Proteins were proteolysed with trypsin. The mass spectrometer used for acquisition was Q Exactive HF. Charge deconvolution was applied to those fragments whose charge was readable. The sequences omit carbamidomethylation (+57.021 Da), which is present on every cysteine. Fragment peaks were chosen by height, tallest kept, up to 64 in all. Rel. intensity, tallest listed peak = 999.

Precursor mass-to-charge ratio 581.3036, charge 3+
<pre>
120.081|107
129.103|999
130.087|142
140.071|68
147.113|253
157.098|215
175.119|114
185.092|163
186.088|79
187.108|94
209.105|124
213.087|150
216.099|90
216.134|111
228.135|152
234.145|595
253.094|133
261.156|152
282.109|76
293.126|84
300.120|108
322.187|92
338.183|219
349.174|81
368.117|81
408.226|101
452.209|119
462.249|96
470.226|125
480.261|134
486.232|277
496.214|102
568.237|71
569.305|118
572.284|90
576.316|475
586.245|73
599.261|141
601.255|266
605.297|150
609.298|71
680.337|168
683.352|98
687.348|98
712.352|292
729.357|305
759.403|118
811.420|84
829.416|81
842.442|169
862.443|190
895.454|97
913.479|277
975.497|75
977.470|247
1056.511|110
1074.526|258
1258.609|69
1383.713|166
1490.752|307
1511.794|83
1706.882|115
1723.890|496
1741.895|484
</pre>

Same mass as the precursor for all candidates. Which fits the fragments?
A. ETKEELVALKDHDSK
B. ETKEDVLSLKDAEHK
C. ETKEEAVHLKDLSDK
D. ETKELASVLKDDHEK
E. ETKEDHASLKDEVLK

A
The b and y ion matches total 11 for A, 3 for B, 5 for C, 4 for D and 3 for E.

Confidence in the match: 99%
Annotated peaks: y1-H2O at 129.103, y1-NH3 at 130.087, y1 at 147.113, b2-H2O at 213.087, y2-H2O at 216.134, y2 at 234.145, y3 at 349.174, b4-H2O at 470.226, y4 at 486.232, internal KDHD at 496.214, b5-H2O at 599.261, y5 at 601.255, y12-H2O^2 at 683.352, b6-H2O at 712.352, y6 at 729.357, b7-H2O at 811.420, b7 at 829.416, y7 at 842.442, y8-H2O at 895.454, y8 at 913.479, y12 at 1383.713, b13-H2O at 1490.752, y13 at 1511.794, precursor at 1741.895